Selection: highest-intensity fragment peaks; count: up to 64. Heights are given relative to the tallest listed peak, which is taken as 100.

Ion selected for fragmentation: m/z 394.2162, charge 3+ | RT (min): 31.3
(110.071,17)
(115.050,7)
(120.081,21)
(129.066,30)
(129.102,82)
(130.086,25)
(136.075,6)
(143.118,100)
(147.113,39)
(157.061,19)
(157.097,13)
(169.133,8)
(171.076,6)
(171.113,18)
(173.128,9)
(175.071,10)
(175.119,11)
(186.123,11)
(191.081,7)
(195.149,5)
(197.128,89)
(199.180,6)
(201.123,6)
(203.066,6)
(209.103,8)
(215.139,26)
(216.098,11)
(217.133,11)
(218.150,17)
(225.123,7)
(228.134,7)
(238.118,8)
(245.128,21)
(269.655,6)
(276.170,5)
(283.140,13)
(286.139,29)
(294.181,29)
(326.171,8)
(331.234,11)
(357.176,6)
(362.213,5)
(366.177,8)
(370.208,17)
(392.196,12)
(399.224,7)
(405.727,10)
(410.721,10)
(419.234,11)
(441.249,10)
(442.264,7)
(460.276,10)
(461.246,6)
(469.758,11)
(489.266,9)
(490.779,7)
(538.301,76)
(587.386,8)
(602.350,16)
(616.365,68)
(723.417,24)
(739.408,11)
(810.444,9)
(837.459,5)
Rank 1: EITNGKPFFK
Est. probability: 99%
Formula: C56H85N13O15
Monoisotopic mass: 1179.6288 Da
Error: -1.7 ppm
Source protein: Fibrillin-1 (FBN1, P35555)
Measured neutral mass: 1179.627 Da
Order taken from the database: E1-I2, G5-K6
Peak labels:
- y1+ +K, 147.113
- y2+ +F, 294.181
- y3+ +F, 441.249
- y4+ +P, 538.301
- y4++, 269.655
- y6+ +GK, 723.417
- y6++, 362.213
- y7+ +N, 837.459
- y7++, 419.234
- y8++ +T, 469.758
- y1-H2O+, 129.102
- y1-NH3+, 130.086
- y2-H2O+, 276.170
- y7-NH3++, 410.721
- y8-NH3++, 461.246
- b2-H2O+, 225.123
- b3-H2O+, 326.171
- a2+, 215.139
- int(PFF), 392.196
- Imm-F, 120.081

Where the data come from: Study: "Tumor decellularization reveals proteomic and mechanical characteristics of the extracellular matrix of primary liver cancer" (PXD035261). The sample comes from Homo sapiens. Peptides were produced with trypsin as the protease. Acquired on Orbitrap Fusion Lumos with HCD.